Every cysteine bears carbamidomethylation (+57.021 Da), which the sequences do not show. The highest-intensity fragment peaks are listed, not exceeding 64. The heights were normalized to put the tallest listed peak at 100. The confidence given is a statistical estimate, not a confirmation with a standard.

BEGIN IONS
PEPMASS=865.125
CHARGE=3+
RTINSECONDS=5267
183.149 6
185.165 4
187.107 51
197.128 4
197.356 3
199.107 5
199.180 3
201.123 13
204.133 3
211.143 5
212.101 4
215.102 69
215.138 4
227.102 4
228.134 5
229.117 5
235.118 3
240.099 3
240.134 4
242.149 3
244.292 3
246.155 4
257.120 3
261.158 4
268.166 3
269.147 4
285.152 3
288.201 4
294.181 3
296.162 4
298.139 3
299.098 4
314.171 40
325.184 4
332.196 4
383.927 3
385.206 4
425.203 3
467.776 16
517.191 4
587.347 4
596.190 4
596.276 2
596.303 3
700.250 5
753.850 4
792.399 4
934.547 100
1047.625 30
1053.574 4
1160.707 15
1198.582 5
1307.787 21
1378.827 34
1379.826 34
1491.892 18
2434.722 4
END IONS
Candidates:
1. DVVASNGGSDEAIAFLLPHLEAVLR | highly likely
Mods: none | Chemical formula: C115H185N31O37 | Monoisotopic mass: 2592.3548 Da | Backbone bonds with an ion: 11 of 24 | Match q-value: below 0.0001 | Organism: Phaeodactylum tricornutum | Precursor neutral mass: 2592.353 Da
Fragment annotation: y2+ 288.201; y5+ 587.347; y5++ 294.181; y8+ 934.547; y8++ 467.776; y9+ 1047.625; y10+ 1160.707; y11+ 1307.787; y12+ 1378.827; y13+ 1491.892; b2+ 215.102; b3+ 314.171; b4+ 385.206; b3-H2O+ 296.162; a2+ 187.107; internal LP-CO 183.149; internal LP 211.143; internal PH 235.118; internal FL 261.158; internal IAF 332.196; y12+ isotope 1379.826

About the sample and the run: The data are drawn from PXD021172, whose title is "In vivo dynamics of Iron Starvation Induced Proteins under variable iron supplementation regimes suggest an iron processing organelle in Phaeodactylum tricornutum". The sample derives from Phaeodactylum tricornutum. Sample conditions: material: cells. The digesting enzyme was trypsin. Spectra were acquired on Q Exactive Plus.